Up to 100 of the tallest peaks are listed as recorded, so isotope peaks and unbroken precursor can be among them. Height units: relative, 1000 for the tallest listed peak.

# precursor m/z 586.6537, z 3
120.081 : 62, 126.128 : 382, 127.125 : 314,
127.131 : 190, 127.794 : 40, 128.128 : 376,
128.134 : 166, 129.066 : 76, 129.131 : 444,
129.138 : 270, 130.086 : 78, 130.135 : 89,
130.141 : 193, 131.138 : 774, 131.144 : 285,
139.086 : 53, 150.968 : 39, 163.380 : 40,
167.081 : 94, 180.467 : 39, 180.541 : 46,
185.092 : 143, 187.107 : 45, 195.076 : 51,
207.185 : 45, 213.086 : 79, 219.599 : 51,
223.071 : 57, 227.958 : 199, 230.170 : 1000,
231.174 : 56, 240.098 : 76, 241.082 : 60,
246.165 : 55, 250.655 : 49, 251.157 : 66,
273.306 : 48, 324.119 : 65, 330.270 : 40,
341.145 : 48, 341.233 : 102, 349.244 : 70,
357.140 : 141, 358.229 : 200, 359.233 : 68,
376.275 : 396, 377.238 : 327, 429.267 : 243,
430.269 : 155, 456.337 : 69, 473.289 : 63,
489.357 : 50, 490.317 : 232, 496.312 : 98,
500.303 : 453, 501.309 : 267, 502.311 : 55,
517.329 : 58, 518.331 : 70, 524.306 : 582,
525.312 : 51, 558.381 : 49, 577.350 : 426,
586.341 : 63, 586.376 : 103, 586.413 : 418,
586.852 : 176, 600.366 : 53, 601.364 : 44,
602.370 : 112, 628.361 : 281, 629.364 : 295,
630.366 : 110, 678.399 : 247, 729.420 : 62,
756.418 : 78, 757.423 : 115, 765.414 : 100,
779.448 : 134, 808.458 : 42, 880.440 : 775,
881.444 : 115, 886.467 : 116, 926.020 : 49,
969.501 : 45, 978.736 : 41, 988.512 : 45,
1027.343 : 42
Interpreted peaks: 376.28: y1, 490.32: y2, 577.35: y3, 678.40: y4, 779.45: y5, 377.24: b1, 524.31: b2, 765.41: b5, 880.44: b6, 473.29: y2-NH3, 349.24: a1, 496.31: a2, 357.14: internal PSGD, 120.08: Imm-F, 230.17: whole tag, 126.13: reporter, 127.13: reporter, 127.13: reporter, 128.13: reporter, 128.13: reporter, 129.13: reporter, 129.14: reporter, 130.14: reporter, 130.14: reporter, 131.14: reporter, 131.14: reporter, 231.17: whole tag M+1, 525.31: b2 M+1, 881.44: b6 M+1
Proposed sequence: (tmt)-FFPSGDVTTSNK(tmt) (confident)
Precursor mass error: -0.5 ppm
Share of listed intensity explained: 59%
Backbone bonds with an ion: 9 of 11

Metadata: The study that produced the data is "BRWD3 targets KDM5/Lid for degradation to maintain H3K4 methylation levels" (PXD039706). The specimen is from Drosophila melanogaster. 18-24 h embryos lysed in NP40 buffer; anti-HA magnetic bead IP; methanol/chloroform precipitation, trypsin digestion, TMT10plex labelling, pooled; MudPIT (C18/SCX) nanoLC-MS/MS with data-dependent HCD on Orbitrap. The sample: material: embryos; time: 18-24 h after egg laying; extract: anti-HA immunoprecipitation; mixed conditions: BRWD3-HA IP and Oregon-R control IP, 3 replicates each. Enzyme: trypsin. Mass spectrometer: Orbitrap Fusion. Fragmentation method: HCD.